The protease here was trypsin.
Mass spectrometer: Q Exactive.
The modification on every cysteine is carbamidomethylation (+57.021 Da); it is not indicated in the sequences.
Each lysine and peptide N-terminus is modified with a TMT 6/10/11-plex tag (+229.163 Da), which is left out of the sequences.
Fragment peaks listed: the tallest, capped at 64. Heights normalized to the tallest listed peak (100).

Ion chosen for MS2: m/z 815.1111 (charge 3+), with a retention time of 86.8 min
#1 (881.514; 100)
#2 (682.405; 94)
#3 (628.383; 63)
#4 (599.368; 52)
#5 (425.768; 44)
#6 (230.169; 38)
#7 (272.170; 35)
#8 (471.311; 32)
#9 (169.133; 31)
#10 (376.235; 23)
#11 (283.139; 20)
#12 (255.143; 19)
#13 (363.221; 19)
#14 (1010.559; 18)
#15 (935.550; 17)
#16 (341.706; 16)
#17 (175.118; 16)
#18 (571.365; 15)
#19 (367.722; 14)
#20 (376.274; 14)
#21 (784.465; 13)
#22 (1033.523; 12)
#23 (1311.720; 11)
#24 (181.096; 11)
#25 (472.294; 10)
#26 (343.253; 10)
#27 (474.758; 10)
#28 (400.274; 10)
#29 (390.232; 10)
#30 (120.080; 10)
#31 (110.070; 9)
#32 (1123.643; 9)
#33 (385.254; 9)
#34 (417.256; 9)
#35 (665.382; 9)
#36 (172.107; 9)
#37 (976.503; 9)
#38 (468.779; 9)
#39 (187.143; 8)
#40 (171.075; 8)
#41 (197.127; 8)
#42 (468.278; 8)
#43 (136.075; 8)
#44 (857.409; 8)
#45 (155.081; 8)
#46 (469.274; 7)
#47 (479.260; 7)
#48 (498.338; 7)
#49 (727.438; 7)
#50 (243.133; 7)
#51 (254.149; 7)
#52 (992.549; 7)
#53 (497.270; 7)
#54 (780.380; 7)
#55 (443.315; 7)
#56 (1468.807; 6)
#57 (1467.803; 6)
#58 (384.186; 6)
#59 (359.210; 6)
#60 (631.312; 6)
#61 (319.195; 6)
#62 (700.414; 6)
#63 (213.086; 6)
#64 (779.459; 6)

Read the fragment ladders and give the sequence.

Precursor at m/z 815.1111 and 3+, hence neutral mass 2442.311 Da.

y series from the C-terminal end, starting value H2O + H+ (19.018):
y1 175.118: +156.100 = R
y2 272.170: +97.052 = P
y3 385.254: +113.084 = L/I
y4 498.338: +113.084 = L/I
y6 727.438: +229.100 = tentatively Q + T, order unknown
y7 784.465: +57.027 = G
y8 881.514: +97.049 = P
y9 1010.559: +129.045 = E
y10 1123.643: +113.084 = L/I
y12 1311.720: +188.077 = tentatively G + M, or S + T, order unknown
y ion 1467.803: +156.083 = tentatively R, or G + V, order unknown
What is left from the last y ion to MH+: 975.52 = an open gap

Reading the b ions from the N-terminus, with a proton (1.007) as the start:
b1 343.253: +342.246 = L/I with the terminal +229.16
b2 400.274: +57.021 = G
b3 471.311: +71.037 = A
b4 599.368: +128.057 = Q
b5 780.380: +181.012 = T(+79.97)
b7 976.503: +196.123 = tentatively P + V, order unknown
b8 1033.523: +57.020 = G

Across the two ladders, b 1033.523 to the complement of y 1311.720: 99.08 = V

These steps get as far as LGAQT(+79.97)[196.123 Da]GV[188.077 Da]LEPG[229.100 Da]LLPR, leaving the gaps open. Mass does not tell L from I, so L stands for either.

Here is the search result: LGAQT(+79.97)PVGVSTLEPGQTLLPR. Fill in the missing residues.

PV weighs 196.121, for the gap of 196.123.
ST weighs 188.080, for the gap of 188.077.
QT weighs 229.106, for the gap of 229.100.
Calculated mass 2442.309 Da; observed 2442.311 Da.

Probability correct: 0.99
Interpreted peaks: 155.081 (internal PG), 169.133 (internal PV-CO), 175.118 (y1), 197.127 (internal PV), 230.169 (whole tag), 243.133 (internal LE), 254.149 (internal PVG), 255.143 (y2-NH3), 272.170 (y2), 283.139 (internal PGQ), 343.253 (b1), 384.186 (internal PGQT), 385.254 (y3), 400.274 (b2), 443.315 (a3), 471.311 (b3), 497.270 (y9-NH3^2), 498.338 (y4), 599.368 (b4), 682.405 (b5-H3PO4), 727.438 (y6), 779.459 (b6-H3PO4), 780.380 (b5), 784.465 (y7), 881.514 (y8), 935.550 (b8-H3PO4), 976.503 (b7), 992.549 (y9-H2O), 1010.559 (y9), 1033.523 (b8), 1123.643 (y10), 1311.720 (y12), 1467.803 (y14), 1468.807 (y14 13C)